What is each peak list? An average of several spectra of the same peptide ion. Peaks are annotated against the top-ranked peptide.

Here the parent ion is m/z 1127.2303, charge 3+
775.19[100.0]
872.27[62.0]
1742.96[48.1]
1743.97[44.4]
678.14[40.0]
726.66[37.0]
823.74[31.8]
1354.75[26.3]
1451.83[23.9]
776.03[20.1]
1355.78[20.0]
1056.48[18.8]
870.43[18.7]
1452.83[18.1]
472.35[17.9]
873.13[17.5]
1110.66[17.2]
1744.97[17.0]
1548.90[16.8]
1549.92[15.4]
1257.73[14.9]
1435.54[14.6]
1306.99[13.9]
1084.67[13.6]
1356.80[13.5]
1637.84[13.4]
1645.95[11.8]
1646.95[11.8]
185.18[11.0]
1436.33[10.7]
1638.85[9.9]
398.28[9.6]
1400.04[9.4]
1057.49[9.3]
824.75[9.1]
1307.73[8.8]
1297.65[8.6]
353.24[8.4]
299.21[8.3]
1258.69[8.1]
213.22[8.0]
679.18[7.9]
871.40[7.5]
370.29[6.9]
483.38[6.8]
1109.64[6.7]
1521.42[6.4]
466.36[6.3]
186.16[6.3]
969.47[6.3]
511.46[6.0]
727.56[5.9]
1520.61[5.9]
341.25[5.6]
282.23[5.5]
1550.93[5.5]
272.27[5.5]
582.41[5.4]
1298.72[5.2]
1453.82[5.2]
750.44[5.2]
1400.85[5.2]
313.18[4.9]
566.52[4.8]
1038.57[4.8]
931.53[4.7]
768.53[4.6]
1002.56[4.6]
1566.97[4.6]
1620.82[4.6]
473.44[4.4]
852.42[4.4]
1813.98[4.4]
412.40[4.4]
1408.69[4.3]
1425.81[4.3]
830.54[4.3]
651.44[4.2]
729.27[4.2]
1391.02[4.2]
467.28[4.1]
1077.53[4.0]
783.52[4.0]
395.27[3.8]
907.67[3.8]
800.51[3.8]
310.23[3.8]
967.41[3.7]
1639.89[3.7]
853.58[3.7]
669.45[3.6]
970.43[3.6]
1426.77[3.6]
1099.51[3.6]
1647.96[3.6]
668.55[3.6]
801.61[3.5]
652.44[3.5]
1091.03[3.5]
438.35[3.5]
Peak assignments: y2 at 272.27, y4 at 472.35, y8 at 830.54, y9 at 931.53, y9^2 at 466.36, y10 at 1002.56, y13 at 1257.73, y14 at 1354.75, y14^2 at 678.14, y15 at 1451.83, y15^2 at 726.66, y16 at 1548.90, y16^2 at 775.19, y17 at 1645.95, y17^2 at 823.74, y18 at 1742.96, y18^2 at 872.27, y26^2 at 1306.99, y28^2 at 1400.04, y29^2 at 1435.54, b2 at 213.22, b3 at 341.25, b4 at 398.28, b5 at 511.46, b6 at 582.41, b7 at 669.45, b8 at 768.53, b16 at 1637.84, b22^2 at 1110.66, y3-18 at 353.24, y26-18^2 at 1297.65, b7-18 at 651.44, b8-18 at 750.44, b16-17 at 1620.82, a2 at 185.18, a4 at 370.29, a5 at 483.38, y4 iso1 at 473.44, y13 iso1 at 1258.69, y14 iso1 at 1355.78, y15 iso1 at 1452.83, y16 iso1 at 1549.92, b16 iso1 at 1638.85, y17 iso1 at 1646.95, y18 iso1 at 1743.97
Best hit: LVQGLASVSDDDQTHAPPPPPPSAATTAADTVPR
Confidence: 99%
Alternatives: none in contention
Share of listed intensity explained: 67% | Backbone bonds with an ion: 19 of 33 | Order not shown by the fragments: L1-V2, S9-A16, S23-A24, T27-D30, T31-V32, P33-R34

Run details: Origin (species): Zea mays. The data were collected using HCD fragmentation. Fragment m/z values are accurate only to about 0.5.